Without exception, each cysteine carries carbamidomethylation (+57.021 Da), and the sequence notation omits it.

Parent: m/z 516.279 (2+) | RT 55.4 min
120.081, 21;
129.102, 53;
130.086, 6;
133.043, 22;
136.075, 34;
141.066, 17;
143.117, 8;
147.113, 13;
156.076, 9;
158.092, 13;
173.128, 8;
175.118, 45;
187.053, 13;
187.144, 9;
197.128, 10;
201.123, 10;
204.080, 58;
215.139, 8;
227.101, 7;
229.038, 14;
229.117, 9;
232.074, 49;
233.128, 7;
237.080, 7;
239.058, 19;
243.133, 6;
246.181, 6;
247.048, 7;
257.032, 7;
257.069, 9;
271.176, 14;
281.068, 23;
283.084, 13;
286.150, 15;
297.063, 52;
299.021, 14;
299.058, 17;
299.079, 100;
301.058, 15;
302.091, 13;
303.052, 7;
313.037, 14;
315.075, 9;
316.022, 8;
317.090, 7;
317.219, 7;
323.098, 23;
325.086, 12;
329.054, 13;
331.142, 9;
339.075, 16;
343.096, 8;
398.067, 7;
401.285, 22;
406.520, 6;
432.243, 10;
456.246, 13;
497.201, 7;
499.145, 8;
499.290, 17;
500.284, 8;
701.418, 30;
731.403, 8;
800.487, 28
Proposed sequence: CAVGLVDAVK 99%
Elemental formula: C44H78N12O14S | Theoretical neutral mass: 1030.5481 Da | Backbone bonds with an ion: 6 of 9 | Observed mass: 1030.543 Da | Residues the ladder does not order: C1-A2, G4-V6
Annotation:
147.113 y1
246.181 y2
317.219 y3
432.243 y4
701.418 y7
800.487 y8
232.074 b2
331.142 b3
129.102 y1-H2O
130.086 y1-NH3
133.043 a1
204.080 a2

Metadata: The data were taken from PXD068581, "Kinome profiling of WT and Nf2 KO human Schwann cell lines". The biological source of the sample is Homo sapiens. Conditions of this sample: strain: hTERT ipn02.3 2lambda Schwann cell line; material: cultured Schwann cells; genotype: NF2 knockout; clone: NF2 knockout clone 3; medium: DMEM with 10% fetal bovine serum; extract: multiplexed kinase inhibitor bead (MIB) enrichment. Cleaved with trypsin. Peptides were fragmented with HCD and the spectra were recorded on Q Exactive HF.